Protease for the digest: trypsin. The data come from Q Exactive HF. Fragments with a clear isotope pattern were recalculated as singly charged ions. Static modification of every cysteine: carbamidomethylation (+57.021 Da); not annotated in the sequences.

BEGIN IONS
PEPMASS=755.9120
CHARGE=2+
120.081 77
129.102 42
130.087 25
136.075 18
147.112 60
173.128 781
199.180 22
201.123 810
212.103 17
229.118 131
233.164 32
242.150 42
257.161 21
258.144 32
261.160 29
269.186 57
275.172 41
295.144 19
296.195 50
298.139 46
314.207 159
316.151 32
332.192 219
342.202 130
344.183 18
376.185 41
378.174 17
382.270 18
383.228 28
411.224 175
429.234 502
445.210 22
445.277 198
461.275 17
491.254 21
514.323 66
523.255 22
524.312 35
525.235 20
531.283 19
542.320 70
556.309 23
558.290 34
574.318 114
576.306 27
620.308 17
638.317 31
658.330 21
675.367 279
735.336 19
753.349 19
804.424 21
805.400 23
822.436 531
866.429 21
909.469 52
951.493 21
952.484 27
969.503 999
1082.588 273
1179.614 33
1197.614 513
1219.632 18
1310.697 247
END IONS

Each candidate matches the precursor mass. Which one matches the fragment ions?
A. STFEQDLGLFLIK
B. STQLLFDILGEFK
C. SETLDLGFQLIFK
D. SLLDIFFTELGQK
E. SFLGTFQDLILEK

Answer: D
How many b and y ions match? 1 for A, 3 for B, 1 for C, 15 for D and 1 for E.

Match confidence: high
Explained peaks: 120.081 imm(F), 129.102 y1-H2O, 130.087 y1-NH3, 147.112 y1, 173.128 a2, 201.123 b2, 229.118 LD internal, 233.164 IF-CO internal, 257.161 y2-H2O, 258.144 y2-NH3, 261.160 IF internal, 275.172 y2, 295.144 FF internal, 296.195 b3-H2O, 314.207 b3, 332.192 y3, 342.202 LLD internal, 344.183 TEL internal, 376.185 DIF internal, 411.224 b4-H2O, 429.234 b4, 445.277 y4, 514.323 a5, 523.255 DIFF internal, 524.312 b5-H2O, 525.235 FFTE internal, 542.320 b5, 556.309 y5-H2O, 574.318 y5, 675.367 y6, 804.424 y7-H2O, 822.436 y7, 951.493 y8-H2O, 952.484 y8-NH3, 969.503 y8, 1082.588 y9, 1197.614 y10, 1310.697 y11